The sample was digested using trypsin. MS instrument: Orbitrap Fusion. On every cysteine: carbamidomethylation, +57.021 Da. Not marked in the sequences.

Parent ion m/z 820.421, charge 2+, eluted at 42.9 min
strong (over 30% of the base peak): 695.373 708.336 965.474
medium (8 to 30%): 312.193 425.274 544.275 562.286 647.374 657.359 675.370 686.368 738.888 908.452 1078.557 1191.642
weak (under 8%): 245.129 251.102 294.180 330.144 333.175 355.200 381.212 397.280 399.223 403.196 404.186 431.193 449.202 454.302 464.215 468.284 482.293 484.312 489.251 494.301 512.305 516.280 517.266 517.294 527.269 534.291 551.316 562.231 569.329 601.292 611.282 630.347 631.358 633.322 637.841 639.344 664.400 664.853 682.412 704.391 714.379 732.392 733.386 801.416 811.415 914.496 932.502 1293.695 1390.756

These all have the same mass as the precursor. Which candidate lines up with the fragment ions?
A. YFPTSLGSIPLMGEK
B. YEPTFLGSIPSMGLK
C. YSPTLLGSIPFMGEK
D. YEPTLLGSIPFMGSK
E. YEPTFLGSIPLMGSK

(C)

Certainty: 0.99
Fragment annotation: y3 at 333.175; y4 at 464.215; y5 at 611.282; y6 at 708.336; y8 at 908.452; y9 at 965.474; y10 at 1078.557; y11 at 1191.642; y13++ at 695.373; y14++ at 738.888; b2 at 251.102; b4 at 449.202; b5 at 562.286; b6 at 675.370; b7 at 732.392; b9 at 932.502; y12-H2O++ at 637.841; y13-H2O++ at 686.368; b3-H2O at 330.144; b4-H2O at 431.193; b5-H2O at 544.275; b6-H2O at 657.359; b7-H2O at 714.379; b8-H2O at 801.416; b9-H2O at 914.496; a5 at 534.291; a6 at 647.374; a7 at 704.391; precursor-H2O++ at 811.415; internal-PF at 245.129; internal-PTL-H2O at 294.180; internal-PTL at 312.193; internal-SPTL at 399.223; internal-PTLL at 425.274; internal-PTLLG at 482.293; internal-IPFM at 489.251; internal-PFMGE at 562.231; internal-PTLLGS at 569.329